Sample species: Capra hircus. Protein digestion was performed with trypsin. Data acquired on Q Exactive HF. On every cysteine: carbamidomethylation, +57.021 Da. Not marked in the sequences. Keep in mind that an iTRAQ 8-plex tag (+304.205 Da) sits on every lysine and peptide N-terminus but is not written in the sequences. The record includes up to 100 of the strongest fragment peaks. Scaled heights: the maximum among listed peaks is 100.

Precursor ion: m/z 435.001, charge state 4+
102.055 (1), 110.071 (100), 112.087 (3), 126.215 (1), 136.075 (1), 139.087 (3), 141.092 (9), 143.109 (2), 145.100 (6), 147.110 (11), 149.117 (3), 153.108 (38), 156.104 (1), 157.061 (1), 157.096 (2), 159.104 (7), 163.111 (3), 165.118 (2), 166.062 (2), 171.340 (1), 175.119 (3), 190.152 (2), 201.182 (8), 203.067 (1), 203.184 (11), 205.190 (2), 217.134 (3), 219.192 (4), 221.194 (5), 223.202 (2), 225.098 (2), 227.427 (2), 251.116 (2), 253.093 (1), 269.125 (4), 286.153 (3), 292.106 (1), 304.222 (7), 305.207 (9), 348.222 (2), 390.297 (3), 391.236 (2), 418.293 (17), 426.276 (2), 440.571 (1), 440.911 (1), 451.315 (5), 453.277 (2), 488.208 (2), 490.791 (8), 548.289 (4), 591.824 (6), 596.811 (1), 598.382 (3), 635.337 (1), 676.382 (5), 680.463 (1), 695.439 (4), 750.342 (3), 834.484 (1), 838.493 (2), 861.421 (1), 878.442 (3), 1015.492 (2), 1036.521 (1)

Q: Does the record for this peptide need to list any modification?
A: None to report.

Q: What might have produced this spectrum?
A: IHSDERPFK [near certain, 99%]

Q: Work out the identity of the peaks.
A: 102.055 Imm-E, 110.071 Imm-H, 112.087 Imm-R-NH3, 203.067 SD internal, 225.098 HS internal, 348.222 y3²⁺, 390.297 a1, 418.293 b1, 426.276 y4²⁺, 440.571 y8³⁺, 451.315 y1, 488.208 SDER internal, 490.791 y5²⁺, 591.824 y7²⁺, 598.382 y2, 635.337 b8-NH3²⁺, 695.439 y3

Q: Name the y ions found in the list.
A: y1, y2, y3, y4, y5, y7 and y8.

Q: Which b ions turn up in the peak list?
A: b1.

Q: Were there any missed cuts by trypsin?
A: Missed sites: 0.